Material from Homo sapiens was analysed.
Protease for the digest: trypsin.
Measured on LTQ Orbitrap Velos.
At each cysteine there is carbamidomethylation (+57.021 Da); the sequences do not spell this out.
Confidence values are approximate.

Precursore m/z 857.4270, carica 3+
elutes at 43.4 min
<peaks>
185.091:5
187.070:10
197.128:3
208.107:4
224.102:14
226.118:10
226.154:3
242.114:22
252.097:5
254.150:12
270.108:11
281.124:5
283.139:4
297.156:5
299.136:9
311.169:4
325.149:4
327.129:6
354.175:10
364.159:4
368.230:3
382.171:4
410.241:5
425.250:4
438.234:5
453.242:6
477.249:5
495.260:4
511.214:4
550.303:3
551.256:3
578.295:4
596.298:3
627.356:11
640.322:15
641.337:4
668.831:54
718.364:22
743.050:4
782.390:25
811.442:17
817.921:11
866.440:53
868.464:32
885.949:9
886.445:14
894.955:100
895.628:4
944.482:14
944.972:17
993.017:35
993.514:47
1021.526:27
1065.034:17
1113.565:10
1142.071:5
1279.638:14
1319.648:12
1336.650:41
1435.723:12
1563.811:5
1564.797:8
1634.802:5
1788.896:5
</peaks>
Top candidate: unassigned
Measured neutral mass: 2569.259 Da